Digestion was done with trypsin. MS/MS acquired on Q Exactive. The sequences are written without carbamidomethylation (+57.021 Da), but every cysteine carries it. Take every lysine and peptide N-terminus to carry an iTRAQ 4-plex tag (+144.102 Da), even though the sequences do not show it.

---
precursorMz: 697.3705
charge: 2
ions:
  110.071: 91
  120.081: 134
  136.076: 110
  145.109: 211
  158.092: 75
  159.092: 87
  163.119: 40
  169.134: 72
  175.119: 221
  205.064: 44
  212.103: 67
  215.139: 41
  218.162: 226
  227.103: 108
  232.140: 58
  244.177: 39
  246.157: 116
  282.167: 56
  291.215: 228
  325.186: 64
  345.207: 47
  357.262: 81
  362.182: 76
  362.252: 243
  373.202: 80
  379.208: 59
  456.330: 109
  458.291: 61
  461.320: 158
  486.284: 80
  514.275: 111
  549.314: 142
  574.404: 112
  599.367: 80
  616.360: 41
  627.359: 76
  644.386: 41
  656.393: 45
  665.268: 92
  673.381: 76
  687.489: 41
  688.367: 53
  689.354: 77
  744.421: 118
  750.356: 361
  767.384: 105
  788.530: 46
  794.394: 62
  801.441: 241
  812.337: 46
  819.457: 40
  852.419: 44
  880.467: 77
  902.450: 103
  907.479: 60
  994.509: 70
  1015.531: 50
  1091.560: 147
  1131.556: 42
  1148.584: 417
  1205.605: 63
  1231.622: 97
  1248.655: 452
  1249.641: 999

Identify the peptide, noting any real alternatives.
TGPNLW(diox)GLFGR
Chance of being right: 0.90

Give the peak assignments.
y1 +R (175.119), y2 +G (232.140), y3 +F (379.208), y5 +GL (549.314), y6 +W(diox) (767.384), y7 +L (880.467), y8 +N (994.509), y9 +P (1091.560), y10 +G (1148.584), b1 +T (246.157), b4 +GPN (514.275), b5 +L (627.359), b7 +W(diox)G (902.450), b8 +L (1015.531), y1-NH3 (158.092), y3-NH3 (362.182), y6-NH3 (750.356), y10-NH3 (1131.556), a1 (218.162), a5 (599.367), precursor-H2O(2+) (688.367), internal PNL (325.186), immonium F (120.081), immonium W (159.092), whole tag (145.109)

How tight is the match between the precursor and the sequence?
Error -0.5 ppm vs. calculated m/z 697.3709.